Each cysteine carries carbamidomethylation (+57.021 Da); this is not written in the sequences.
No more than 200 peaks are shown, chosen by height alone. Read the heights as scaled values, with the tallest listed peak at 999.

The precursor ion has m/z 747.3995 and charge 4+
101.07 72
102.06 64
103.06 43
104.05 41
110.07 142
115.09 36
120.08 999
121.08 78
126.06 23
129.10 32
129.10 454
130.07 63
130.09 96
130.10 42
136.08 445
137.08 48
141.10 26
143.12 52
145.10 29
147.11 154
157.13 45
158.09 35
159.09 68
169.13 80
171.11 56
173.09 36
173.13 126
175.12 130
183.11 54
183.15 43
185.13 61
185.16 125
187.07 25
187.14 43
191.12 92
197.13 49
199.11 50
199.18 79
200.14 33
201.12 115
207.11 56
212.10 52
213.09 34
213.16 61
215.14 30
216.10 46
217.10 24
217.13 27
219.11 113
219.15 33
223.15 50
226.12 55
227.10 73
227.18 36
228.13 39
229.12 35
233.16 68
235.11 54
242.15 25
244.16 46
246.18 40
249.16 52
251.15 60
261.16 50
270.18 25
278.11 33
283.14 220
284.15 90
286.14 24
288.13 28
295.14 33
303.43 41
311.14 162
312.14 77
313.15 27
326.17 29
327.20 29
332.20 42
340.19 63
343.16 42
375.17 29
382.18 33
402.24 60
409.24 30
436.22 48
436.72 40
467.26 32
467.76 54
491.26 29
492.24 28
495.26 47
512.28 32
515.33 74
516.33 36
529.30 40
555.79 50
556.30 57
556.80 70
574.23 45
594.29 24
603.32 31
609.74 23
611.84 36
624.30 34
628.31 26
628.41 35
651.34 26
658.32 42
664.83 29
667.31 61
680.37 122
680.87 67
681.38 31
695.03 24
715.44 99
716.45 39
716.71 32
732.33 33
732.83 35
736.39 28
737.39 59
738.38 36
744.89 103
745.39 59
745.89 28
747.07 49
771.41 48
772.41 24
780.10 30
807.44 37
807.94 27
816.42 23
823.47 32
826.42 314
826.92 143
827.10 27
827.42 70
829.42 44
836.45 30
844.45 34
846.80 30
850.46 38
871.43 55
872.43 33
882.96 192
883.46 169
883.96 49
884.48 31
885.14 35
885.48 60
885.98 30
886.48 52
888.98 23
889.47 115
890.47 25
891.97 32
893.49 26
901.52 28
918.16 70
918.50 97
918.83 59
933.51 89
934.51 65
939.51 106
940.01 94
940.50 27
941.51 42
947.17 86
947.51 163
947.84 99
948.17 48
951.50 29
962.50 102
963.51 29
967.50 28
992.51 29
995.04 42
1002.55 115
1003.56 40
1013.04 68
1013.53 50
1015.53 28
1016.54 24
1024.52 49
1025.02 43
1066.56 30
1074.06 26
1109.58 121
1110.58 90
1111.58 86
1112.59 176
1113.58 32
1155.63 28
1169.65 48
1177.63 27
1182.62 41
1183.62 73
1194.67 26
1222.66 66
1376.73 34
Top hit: FSVDRPFLFLIYEHRTSCLLFLGR
Estimated confidence: 90%
Theoretical neutral mass: 2985.5687 Da
Precursor error: +0.1 ppm
Bond coverage: 12 of 23
Order not fixed by the main ion series: R5-L8, R15-G23
Interpreted peaks: 175.12 [y1], 680.37 [y11++], 744.89 [y12++], 826.42 [y13++], 939.51 [y15++], 1013.04 [y16++], 846.80 [y20+++], 885.14 [y21+++], 918.16 [y22+++], 947.17 [y23+++], 235.11 [b2], 962.50 [b8], 1109.58 [b9], 1222.66 [b10], 882.96 [b14++], 158.09 [y1-NH3], 947.51 [y8-H2O], 217.10 [b2-H2O], 603.32 [b10-NH3++], 207.11 [a2], 1194.67 [a10], 102.06 [immonium E], 110.07 [immonium H], 120.08 [immonium F], 136.08 [immonium Y], 121.08 [immonium F isotope], 137.08 [immonium Y isotope], 680.87 [y11++ isotope], 681.38 [y11++ 2nd isotope], 745.39 [y12++ isotope], 745.89 [y12++ 2nd isotope], 826.92 [y13++ isotope], 827.42 [y13++ 2nd isotope], 883.46 [b14++ isotope], 883.96 [b14++ 2nd isotope], 885.48 [y21+++ isotope], 918.50 [y22+++ isotope], 918.83 [y22+++ 2nd isotope], 940.01 [y15++ isotope], 1013.53 [y16++ isotope], 1110.58 [b9 isotope], 1111.58 [b9 2nd isotope]

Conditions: enzyme=trypsin. Note that the instrument was Q Exactive HF-X.